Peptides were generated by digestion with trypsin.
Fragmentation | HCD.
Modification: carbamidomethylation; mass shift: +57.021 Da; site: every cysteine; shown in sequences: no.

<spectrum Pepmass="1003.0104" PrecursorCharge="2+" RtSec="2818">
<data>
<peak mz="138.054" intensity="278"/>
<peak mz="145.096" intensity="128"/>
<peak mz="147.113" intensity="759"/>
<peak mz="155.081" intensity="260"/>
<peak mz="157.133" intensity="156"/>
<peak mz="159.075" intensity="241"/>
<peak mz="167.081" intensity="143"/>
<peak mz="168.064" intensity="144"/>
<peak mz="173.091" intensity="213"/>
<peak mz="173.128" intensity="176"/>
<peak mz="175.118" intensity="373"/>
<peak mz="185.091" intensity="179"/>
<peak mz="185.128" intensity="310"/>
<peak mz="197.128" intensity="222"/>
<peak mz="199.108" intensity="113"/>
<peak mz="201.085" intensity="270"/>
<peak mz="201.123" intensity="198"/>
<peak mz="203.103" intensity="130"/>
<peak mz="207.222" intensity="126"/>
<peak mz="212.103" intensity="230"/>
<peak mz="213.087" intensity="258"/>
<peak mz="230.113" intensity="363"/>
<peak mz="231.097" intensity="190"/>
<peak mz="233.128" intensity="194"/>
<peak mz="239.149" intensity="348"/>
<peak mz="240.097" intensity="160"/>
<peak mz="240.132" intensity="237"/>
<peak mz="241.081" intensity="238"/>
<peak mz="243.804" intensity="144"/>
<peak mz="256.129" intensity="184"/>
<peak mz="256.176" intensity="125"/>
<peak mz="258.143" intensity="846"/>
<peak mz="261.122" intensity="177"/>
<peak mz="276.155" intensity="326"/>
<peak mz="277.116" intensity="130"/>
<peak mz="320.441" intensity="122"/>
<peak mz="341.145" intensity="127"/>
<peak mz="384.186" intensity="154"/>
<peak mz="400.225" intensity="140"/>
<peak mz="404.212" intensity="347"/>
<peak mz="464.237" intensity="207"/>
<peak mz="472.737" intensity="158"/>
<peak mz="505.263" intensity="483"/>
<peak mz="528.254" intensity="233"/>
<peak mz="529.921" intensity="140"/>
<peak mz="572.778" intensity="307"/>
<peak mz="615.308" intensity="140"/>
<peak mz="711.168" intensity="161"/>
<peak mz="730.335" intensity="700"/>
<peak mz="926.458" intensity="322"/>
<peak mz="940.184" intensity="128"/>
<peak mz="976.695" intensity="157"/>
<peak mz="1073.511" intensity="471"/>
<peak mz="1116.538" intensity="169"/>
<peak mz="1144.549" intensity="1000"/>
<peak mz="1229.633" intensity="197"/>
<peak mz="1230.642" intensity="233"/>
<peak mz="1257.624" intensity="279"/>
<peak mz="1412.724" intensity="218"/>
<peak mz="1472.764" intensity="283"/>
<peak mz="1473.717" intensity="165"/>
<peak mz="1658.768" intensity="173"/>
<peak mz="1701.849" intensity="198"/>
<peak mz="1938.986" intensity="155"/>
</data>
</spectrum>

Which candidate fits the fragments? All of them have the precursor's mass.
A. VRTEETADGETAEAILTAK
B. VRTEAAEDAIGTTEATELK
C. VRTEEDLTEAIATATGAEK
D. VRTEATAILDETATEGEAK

Answer: C
Matched b and y ion counts: 3 for A, 2 for B, 11 for C and 4 for D.

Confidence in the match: 99%
Annotated peaks:
- 147.113: y1
- 276.155: y2
- 404.212: y4
- 505.263: y5
- 256.176: b2
- 615.308: b5
- 730.335: b6
- 1073.511: b9
- 1144.549: b10
- 572.778: b10²⁺
- 1257.624: b11
- 258.143: y2-H2O
- 239.149: b2-NH3
- 926.458: b8-H2O
- 528.254: b9-H2O²⁺
- 1229.633: a11
- 145.096: AT-CO internal
- 155.081: AT-H2O internal
- 157.133: AI-CO internal
- 159.075: TG internal
- 173.091: AT internal
- 185.128: AI internal
- 201.085: EA internal
- 203.103: TE-CO internal
- 212.103: ATG-H2O internal
- 213.087: TE-H2O internal
- 230.113: ATG internal
- 231.097: TE internal
- 1230.642: a11+i